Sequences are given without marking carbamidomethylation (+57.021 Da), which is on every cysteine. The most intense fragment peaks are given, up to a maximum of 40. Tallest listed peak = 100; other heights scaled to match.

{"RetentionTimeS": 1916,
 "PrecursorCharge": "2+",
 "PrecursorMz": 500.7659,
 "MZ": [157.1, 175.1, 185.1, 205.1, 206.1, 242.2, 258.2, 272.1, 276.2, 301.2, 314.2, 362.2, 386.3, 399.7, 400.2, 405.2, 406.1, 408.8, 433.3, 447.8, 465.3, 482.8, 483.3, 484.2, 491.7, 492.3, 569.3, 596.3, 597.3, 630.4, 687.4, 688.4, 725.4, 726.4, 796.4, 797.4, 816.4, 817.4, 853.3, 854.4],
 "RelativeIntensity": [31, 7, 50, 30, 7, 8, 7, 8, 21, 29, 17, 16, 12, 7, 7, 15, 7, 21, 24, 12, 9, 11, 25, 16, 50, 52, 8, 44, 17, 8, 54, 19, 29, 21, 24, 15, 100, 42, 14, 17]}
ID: ALEGETVGPK [99%]
Elemental formula: C43H73N11O16
Theoretical neutral mass: 999.5237 Da
Cleavages seen: 7 of 9
Protein: LOV domain-containing protein (AB1Y20_019288, A0AB34JU29)
Measured neutral mass: 999.517 Da
Residues whose order the peaks leave open: E5-T6, G8-P9
Fragment assignments: a2+ 157.1; b2+ 185.1; y3+ 301.2; b3+ 314.2; y8-H2O++ 399.7; y4+ 400.2; y8++ 408.8; y9++ 465.3; y5-H2O+ 483.3; prec-H2O++ 491.7; y6+ 630.4; y7+ 687.4; y7+ 13C 688.4; y8+ 816.4; y8+ 13C 817.4; b9+ 854.4

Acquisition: The sample analysed here came from Prymnesium parvum. Digestion protease: trypsin. Fragment spectra were generated by CID and measured on Orbitrap Fusion. Expect fragment mass errors of up to 0.5 m/z.